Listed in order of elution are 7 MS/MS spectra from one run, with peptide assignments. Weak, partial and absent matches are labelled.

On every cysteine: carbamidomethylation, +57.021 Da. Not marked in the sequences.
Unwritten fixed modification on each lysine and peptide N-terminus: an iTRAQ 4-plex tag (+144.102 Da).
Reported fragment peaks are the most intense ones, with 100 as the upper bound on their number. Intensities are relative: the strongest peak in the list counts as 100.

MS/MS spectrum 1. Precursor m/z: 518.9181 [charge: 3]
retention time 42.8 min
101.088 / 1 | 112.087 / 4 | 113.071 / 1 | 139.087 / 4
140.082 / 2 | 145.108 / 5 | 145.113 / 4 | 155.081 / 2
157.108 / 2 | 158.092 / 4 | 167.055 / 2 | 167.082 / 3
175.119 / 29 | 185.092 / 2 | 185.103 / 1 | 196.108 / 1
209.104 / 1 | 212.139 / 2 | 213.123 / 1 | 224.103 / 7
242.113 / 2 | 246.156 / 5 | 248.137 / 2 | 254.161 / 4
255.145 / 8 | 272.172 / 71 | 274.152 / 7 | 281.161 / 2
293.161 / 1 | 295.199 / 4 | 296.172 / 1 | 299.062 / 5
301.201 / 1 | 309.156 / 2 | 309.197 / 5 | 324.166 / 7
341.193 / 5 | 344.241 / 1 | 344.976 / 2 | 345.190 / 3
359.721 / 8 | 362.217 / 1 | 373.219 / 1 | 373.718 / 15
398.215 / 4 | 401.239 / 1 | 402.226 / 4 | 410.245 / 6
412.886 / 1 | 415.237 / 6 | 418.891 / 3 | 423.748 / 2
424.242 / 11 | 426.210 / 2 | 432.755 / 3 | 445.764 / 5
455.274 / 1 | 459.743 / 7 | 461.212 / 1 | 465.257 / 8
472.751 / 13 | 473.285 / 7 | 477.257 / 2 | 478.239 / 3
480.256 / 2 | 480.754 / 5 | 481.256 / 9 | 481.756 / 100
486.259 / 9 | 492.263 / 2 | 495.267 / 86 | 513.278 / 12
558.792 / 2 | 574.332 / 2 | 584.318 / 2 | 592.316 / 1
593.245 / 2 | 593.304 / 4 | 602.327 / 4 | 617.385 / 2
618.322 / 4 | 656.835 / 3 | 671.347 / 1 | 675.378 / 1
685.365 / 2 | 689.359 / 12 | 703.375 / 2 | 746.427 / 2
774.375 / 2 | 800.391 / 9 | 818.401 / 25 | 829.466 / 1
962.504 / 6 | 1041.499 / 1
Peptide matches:
* EAKETDPGS(ph)PR - 99%
Error: -0.4 ppm
Explained intensity: 67%
Taxon: Mus musculus
Annotated peaks: y1 175.119; y2 272.172; y5 593.245; b1 274.152; b2 345.190; b3 617.385; b3++ 309.197; b4 746.427; b4++ 373.718; b5++ 424.242; b6 962.504; b6++ 481.756; b8++ 558.792; y1-H2O 157.108; y1-NH3 158.092; y2-H2O 254.161; y2-NH3 255.145; y3-H3PO4 341.193; y4-H3PO4 398.215; y5-H3PO4 495.267; y5-H3PO4++ 248.137; y10-H3PO4++ 592.316; b5-H2O 829.466; b5-H2O++ 415.237; b6-H2O++ 472.751; b9-H3PO4++ 593.304; a1 246.156; precursor-H3PO4+++ 486.259; internal-PG 155.081; internal-AK 344.241; internal-AKE-H2O 455.274; internal-AKE 473.285; internal-AKET 574.332; internal-KETD 618.322; imm. R-NH3 112.087; cleaved tag 145.108

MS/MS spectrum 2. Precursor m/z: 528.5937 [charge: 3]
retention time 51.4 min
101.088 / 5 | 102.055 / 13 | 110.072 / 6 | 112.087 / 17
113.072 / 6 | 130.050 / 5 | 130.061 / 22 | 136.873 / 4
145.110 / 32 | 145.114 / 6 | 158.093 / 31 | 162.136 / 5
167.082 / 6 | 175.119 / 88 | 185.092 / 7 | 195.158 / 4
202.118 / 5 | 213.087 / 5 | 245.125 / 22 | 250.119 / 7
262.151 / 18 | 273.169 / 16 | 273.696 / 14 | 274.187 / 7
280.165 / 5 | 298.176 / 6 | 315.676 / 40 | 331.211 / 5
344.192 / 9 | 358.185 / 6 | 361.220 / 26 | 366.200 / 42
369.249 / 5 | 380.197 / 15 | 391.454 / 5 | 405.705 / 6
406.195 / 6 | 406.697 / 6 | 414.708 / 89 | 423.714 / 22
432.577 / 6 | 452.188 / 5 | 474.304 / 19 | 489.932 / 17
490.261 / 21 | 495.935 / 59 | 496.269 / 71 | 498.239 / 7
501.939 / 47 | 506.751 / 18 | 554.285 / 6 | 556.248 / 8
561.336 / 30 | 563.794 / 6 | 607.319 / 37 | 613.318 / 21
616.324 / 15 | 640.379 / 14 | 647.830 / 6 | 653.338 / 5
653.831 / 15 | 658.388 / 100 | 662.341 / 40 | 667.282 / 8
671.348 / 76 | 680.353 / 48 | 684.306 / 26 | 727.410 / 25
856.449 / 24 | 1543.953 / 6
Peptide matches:
* QGSGRES(ph)PSLVSR - 99%
Error: +0.4 ppm
Explained intensity: 60%
Taxon: Mus musculus
Annotated peaks: y1 175.119; y2 262.151; y3 361.220; y4 474.304; y5 561.336; y6 658.388; b1 273.169; b5++ 315.676; b6++ 380.197; y1-NH3 158.093; y2-NH3 245.125; y3-NH3 344.192; y6-H2O 640.379; y7-H3PO4 727.410; y8-H3PO4 856.449; y12-H3PO4++ 607.319; b5-NH3 613.318; b7-H3PO4++ 414.708; b9-H3PO4++ 506.751; precursor-H3PO4+++ 495.935; internal-PS-H2O 167.082; internal-PS 185.092; internal-PSL-H2O 280.165; internal-PSL 298.176; internal-GSGR 358.185; imm. E 102.055; imm. R-NH3 112.087; cleaved tag 145.110; precursor-H3PO4+++ isotope 496.269

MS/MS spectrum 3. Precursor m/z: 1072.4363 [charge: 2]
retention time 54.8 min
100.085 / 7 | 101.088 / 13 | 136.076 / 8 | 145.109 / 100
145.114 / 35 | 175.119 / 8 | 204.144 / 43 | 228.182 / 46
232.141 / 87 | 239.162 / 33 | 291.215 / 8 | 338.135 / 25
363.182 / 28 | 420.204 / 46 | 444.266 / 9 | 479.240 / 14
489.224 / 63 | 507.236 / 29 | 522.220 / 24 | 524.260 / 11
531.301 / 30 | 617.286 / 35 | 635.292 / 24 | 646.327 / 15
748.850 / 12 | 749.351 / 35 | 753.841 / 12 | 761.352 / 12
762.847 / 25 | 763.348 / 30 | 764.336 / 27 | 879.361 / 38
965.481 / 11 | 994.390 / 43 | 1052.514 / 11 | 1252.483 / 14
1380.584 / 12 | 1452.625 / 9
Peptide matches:
* SMGSQEDDSGNKPSS(ph)YS - 55%
* SMGSQEDDSGNKPS(ph)SYS - 25%
* SMGSQEDDSGNKPSSYS(ph) - 15%
Localization is not certain.
Taxon: Mus musculus
Annotated peaks (first sequence): b1 232.141; b2 363.182; b3 420.204; b4 507.236; b5 635.292; b6 764.336; b7 879.361; b8 994.390; b11 1252.483; b12++ 762.847; y3-H3PO4 338.135; y5-H3PO4 522.220; y8-H3PO4 965.481; y9-H3PO4 1052.514; b4-H2O 489.224; b5-H2O 617.286; b12-H2O++ 753.841; a1 204.144; a4 479.240; internal-GNK 444.266; internal-SGNK 531.301; imm. Y 136.076; cleaved tag 145.109; b12++ isotope 763.348

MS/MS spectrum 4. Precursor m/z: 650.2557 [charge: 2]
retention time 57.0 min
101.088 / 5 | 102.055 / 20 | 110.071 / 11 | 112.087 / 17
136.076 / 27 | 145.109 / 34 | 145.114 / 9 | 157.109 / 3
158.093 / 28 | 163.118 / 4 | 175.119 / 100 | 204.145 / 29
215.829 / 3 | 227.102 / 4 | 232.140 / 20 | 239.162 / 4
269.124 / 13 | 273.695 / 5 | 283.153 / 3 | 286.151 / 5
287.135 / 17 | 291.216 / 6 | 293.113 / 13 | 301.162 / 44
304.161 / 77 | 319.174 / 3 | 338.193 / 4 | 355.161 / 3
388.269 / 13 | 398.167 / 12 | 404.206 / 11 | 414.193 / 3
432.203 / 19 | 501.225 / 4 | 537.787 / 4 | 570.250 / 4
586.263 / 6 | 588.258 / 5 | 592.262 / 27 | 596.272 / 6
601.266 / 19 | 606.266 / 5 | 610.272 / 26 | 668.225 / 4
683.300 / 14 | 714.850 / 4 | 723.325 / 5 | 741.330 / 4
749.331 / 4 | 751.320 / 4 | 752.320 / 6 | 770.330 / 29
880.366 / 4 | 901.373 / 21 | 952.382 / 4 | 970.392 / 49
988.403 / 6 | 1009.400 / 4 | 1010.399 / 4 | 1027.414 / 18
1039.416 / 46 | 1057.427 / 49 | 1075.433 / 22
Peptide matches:
* SS(ph)MSSYEER - 90%
* S(ph)SMSSYEER - 10%
Localization is not certain.
Error: -0.3 ppm
Explained intensity: 64%
Taxon: Mus musculus
Annotated peaks (first sequence): y1 175.119; y2 304.161; y4 596.272; y5 683.300; y6 770.330; y7 901.373; b1 232.140; y1-H2O 157.109; y1-NH3 158.093; y2-H2O 286.151; y2-NH3 287.135; y6-H2O 752.320; y8-H3PO4 970.392; b2-H3PO4 301.162; b3-H3PO4 432.203; b5-H3PO4 606.266; b8-H3PO4 1027.414; a1 204.145; precursor-H3PO4++ 601.266; internal-YE 293.113; imm. E 102.055; imm. R-NH3 112.087; imm. Y 136.076; cleaved tag 145.109

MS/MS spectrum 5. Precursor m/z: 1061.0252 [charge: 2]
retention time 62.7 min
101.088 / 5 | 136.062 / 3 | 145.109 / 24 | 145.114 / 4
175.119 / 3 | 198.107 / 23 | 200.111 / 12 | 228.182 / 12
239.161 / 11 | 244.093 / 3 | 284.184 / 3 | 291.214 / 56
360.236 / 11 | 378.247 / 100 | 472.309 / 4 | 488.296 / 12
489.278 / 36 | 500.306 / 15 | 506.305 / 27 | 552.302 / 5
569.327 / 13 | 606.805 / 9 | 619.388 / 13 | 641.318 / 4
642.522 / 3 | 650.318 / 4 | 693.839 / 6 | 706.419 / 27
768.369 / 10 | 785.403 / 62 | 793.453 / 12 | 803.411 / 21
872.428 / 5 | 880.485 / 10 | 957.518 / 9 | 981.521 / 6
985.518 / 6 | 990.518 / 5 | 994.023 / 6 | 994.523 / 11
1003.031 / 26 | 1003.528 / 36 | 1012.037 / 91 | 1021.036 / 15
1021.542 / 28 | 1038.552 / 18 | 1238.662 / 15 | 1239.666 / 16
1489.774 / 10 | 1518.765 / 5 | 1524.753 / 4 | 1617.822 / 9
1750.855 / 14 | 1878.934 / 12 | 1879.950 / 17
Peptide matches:
* RAQS(ph)TDSLGTSSSLQSK - 55%
* RAQSTDS(ph)LGTSSSLQSK - 30%
* RAQST(ph)DSLGTSSSLQSK - 15%
Localization is not certain.
Taxon: Mus musculus
Annotated peaks (first sequence): y1 291.214; y2 378.247; y3 506.305; y4 619.388; y5 706.419; y6 793.453; y7 880.485; y8 981.521; y9 1038.552; y11 1238.662; b3 500.306; y2-H2O 360.236; y3-H2O 488.296; y3-NH3 489.278; b4-H3PO4 569.327; b6-H3PO4 785.403; b7-H3PO4 872.428; b8-H3PO4 985.518; a3 472.309; precursor-H3PO4++ 1012.037; cleaved tag 145.109; y11 isotope 1239.666

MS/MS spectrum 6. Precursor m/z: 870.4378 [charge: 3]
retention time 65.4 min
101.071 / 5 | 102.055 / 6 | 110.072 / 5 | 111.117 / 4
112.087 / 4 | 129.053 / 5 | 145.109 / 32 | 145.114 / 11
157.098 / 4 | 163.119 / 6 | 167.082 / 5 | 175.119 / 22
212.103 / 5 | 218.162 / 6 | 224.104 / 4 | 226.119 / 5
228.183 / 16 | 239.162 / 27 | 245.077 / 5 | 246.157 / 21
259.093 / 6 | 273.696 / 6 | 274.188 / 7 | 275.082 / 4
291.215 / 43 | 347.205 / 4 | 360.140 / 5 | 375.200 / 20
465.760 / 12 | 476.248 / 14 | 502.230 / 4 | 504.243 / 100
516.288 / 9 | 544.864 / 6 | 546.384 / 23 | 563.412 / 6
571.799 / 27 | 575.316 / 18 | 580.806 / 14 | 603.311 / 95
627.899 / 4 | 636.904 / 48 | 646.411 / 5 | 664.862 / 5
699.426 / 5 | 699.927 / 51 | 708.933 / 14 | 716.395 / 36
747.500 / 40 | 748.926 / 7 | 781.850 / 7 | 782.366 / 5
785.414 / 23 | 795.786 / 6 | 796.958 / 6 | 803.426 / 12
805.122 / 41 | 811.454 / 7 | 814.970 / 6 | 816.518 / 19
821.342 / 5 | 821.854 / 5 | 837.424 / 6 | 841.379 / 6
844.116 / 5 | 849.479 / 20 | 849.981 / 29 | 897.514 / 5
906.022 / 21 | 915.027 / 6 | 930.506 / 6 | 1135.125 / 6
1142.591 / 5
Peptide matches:
* TEEVLS(ph)PDGSPSKS(ph)PSKK - 70%
* TEEVLSPDGS(ph)PSKS(ph)PSKK - 25%
Localization is not certain.
Taxon: Mus musculus
Annotated peaks (first sequence): y1 291.215; y2 563.412; y4 747.500; b1 246.157; b2 375.200; b3 504.243; b4 603.311; b5 716.395; y1-NH3 274.188; y2-NH3 546.384; y2-NH3++ 273.696; y5-H3PO4 816.518; y6-H3PO4++ 544.864; y8-H3PO4++ 636.904; y10-H3PO4++ 708.933; y12-H3PO4++ 814.970; b6-H3PO4 785.414; a1 218.162; a2 347.205; a3 476.248; a4 575.316; internal-EE 259.093; imm. E 102.055; cleaved tag 145.109

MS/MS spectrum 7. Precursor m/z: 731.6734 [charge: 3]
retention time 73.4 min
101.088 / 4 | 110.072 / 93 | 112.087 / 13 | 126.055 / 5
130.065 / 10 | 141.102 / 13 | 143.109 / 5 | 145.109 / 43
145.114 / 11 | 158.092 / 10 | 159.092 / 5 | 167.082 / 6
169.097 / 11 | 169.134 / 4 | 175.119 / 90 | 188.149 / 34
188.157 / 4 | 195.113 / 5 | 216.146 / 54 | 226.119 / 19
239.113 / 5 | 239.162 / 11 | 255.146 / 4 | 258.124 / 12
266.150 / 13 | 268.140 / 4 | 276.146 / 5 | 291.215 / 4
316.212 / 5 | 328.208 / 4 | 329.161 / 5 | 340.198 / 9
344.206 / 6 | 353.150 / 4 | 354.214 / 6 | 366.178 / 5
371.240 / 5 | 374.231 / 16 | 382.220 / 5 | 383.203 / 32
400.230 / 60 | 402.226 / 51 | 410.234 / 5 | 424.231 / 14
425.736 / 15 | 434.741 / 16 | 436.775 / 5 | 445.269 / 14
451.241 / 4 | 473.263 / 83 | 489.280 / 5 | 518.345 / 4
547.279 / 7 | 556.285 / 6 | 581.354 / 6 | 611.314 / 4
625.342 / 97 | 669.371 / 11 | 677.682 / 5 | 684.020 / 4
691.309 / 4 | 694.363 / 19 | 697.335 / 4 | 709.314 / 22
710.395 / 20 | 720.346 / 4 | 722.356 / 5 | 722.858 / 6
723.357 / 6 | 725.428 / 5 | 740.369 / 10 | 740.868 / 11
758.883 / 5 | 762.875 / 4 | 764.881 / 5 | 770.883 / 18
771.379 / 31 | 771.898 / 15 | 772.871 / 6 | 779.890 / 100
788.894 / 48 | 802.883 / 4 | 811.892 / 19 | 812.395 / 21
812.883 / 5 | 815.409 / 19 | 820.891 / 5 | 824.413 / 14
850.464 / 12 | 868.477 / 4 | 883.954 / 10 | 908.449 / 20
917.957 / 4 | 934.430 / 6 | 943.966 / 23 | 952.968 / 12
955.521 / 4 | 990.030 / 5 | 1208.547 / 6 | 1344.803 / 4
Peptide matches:
* AWAPPASSM(ox)ADRS(ph)PQPQR - 85%
* something unlisted - 15%
Error: +1.3 ppm
Explained intensity: 45%
Taxon: Mus musculus
Annotated peaks: y1 175.119; y3 400.230; y5 625.342; b1 216.146; b2 402.226; b3 473.263; y1-NH3 158.092; y3-H2O 382.220; y3-NH3 383.203; y6-H3PO4 694.363; y7-H3PO4 850.464; y7-H3PO4++ 425.736; y15-H3PO4++ 811.892; a1 188.149; a2 374.231; a3 445.269; internal-APP 266.150; imm. R-NH3 112.087; imm. W 159.092; cleaved tag 145.109; y15-H3PO4++ isotope 812.395

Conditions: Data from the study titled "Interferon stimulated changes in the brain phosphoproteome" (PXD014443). Organism: Mus musculus. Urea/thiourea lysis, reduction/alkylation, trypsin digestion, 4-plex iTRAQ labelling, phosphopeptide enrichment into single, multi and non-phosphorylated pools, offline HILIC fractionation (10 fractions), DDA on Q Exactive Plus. Experimental condition: material: primary astrocytes; extract: singly phosphorylated peptides; fraction: 2. Proteolytic enzyme: trypsin.